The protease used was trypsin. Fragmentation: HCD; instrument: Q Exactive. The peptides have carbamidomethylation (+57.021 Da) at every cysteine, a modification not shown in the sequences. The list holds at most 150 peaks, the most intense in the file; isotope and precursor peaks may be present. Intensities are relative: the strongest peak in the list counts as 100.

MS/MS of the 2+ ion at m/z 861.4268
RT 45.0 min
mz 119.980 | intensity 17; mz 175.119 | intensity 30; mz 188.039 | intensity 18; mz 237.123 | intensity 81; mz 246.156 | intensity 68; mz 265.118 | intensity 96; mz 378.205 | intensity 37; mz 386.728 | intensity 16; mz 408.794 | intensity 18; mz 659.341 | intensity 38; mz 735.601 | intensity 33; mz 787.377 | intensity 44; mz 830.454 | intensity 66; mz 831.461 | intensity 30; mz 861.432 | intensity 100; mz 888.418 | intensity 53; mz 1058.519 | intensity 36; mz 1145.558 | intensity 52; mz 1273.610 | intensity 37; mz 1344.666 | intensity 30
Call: TYLAQSGLTGTNGPDAR, secure
Modifications: none
Molecular formula: C72H116N22O27
Precursor mass error: +0.6 ppm
Backbone bonds with an ion: 9 of 16
Residues the ladder does not order: T1-Y2, G7-L8, G10-D15
Explained peaks: 175.12 -> y1, 237.12 -> a2, 246.16 -> y2, 265.12 -> b2, 378.21 -> b3, 787.38 -> y8, 861.43 -> p++, 888.42 -> y9, 1058.52 -> y11, 1145.56 -> y12, 1273.61 -> y13, 1344.67 -> y14